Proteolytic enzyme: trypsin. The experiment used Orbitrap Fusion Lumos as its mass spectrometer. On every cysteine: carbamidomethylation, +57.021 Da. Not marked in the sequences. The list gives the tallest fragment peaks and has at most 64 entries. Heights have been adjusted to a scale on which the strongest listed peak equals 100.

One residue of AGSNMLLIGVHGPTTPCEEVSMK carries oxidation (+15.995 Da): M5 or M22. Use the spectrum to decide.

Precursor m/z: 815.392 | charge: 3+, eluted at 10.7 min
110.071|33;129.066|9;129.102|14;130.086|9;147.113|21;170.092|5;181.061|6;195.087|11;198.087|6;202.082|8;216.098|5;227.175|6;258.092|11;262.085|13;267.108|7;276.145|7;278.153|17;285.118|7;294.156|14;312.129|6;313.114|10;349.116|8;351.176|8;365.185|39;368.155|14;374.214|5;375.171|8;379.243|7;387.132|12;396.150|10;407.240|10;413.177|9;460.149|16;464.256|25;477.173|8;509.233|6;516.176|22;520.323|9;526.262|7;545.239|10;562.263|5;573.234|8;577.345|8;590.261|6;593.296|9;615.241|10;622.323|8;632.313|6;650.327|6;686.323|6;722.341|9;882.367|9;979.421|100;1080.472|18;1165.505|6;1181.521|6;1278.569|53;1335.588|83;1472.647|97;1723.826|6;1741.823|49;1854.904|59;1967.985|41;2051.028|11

Compatible with y8 at 979.421, y12 at 1335.588 and y13 at 1472.647: M5. Not compatible: M22. Localized to M5: AGSNM(ox)LLIGVHGPTTPCEEVSMK.

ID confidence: 99%
Marked peaks:
110.07 → imm(H)
129.07 → b2
129.10 → y1-H2O
130.09 → y1-NH3
147.11 → y1
195.09 → int HG
198.09 → b3-H2O
202.08 → int SN
216.10 → b3
227.18 → int LL
258.09 → int PC
262.09 → int NM(ox)
278.15 → y2
294.16 → int GVH
312.13 → b4-H2O
313.11 → b4-NH3
349.12 → int SNM(ox)
351.18 → int GVHG
365.19 → y3
375.17 → int NM(ox)L
387.13 → int PCE
407.24 → int IGVH
413.18 → b5-CH4SO
460.15 → b5-NH3
464.26 → y4
477.17 → b5
516.18 → int PCEE
526.26 → b6-CH4SO
562.26 → a6
573.23 → b6-NH3
590.26 → b6
593.30 → y5
615.24 → int PCEEV
686.32 → b7-NH3
722.34 → y6
882.37 → y7
979.42 → y8
1080.47 → y9
1181.52 → y10
1278.57 → y11
1335.59 → y12
1472.65 → y13
1723.83 → y16-H2O
1741.82 → y16
1854.90 → y17
1967.99 → y18
2051.03 → y19-CH4SO